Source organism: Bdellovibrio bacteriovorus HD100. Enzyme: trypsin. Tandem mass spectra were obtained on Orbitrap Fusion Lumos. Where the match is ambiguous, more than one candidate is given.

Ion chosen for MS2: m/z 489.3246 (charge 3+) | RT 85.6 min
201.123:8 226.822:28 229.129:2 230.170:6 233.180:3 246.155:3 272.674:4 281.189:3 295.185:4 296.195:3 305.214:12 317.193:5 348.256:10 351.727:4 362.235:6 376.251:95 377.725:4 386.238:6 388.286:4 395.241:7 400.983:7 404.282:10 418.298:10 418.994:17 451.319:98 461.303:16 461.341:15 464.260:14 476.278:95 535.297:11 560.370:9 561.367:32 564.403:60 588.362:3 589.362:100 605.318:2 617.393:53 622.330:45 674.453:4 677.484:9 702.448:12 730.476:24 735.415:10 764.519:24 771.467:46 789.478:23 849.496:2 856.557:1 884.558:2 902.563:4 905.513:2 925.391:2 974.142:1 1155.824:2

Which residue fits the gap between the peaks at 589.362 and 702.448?
The step is 113.086; leucine or isoleucine (L/I) has residue mass 113.084 and matches it.

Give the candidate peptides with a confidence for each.
[TMTpro]-GNILSLIK[TMTpro] (prob. 99%)

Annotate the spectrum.
* 589.362 = b_3
* 451.319 = y_1
* 476.278 = b_2
* 564.403 = y_2
* 771.467 = b_5-H2O
* 561.367 = a_3
* 764.519 = y_4
* 789.478 = b_5
* 702.448 = b_4
* 305.214 = whole tag
* 677.484 = y_3
* 201.123 = int. LS
* 362.235 = b_1
* 902.563 = b_6
* 674.453 = a_4
* 884.558 = b_6-H2O

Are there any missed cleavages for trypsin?
No missed cleavages.

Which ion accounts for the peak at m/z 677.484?
m/z 677.484 is identified as y_3, representing the last 3 residues (LIK), charge 1+.